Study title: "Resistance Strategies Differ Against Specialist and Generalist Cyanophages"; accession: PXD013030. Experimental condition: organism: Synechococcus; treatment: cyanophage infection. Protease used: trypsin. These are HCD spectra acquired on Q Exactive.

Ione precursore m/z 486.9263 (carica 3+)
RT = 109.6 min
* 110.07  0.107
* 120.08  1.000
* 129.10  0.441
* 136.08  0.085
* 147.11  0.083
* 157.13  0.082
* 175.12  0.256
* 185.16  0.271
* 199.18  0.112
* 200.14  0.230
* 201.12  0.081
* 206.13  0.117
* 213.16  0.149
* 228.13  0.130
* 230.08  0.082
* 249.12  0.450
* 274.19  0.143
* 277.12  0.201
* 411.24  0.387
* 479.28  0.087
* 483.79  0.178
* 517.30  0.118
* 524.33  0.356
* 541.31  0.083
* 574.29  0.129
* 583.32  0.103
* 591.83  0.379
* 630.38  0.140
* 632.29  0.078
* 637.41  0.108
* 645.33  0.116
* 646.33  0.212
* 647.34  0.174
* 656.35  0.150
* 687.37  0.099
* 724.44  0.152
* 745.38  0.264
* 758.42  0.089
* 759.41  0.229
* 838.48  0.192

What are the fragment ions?
120.08 immonium F, 249.12 a2, 411.24 y3, 591.83 y10++, 524.33 y4, 175.12 y1, 277.12 b2, 838.48 y7, 483.79 y8++, 647.34 y11-H2O++, 724.44 y6, 656.35 y11++, 274.19 y2, 206.13 y3++, 637.41 y5, 110.07 immonium H, 583.32 y10-NH3++, 541.31 y9++, 201.12 SL internal

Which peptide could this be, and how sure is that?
{"FETDKNSLLHVR": "99%"}

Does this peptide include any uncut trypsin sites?
It contains 1, located after K5.

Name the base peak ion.
m/z 120.08 is immonium F: the immonium ion of phenylalanine.

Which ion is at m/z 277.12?
m/z 277.12 = b2; the first 2 residues (FE), charge 1+.

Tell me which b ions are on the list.
b2.